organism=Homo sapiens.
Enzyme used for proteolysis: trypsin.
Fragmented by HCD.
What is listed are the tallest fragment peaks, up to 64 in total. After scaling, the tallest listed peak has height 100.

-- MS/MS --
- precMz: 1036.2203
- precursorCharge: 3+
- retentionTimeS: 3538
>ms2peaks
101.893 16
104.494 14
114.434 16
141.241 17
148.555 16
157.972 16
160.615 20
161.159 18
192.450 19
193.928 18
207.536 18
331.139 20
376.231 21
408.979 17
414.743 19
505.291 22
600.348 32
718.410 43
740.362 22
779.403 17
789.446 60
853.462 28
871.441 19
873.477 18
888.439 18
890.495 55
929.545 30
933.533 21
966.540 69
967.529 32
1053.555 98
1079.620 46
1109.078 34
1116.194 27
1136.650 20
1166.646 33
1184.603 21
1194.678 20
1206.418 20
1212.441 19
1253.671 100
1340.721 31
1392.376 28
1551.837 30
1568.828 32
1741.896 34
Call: N(deam)GIPSNRIILGGFSQGGALSLYTALTTQQK (0.75); else NGIPSN(deam)RIILGGFSQGGALSLYTALTTQQK (0.15)
Localization is not certain.
Source protein: Acyl-protein thioesterase 1 (LYPLA1, O75608)
Location: 106-135
Marked peaks (top candidate): y6 at 718.41, b7 at 740.36, y7 at 789.45, b8 at 853.46, y8-NH3 at 873.48, y8 at 890.50, b9 at 966.54, y9 at 1053.56, b10 at 1079.62, b22++ at 1109.08, b11 at 1136.65, y10 at 1166.65, y11 at 1253.67, b13 at 1340.72, y15 at 1551.84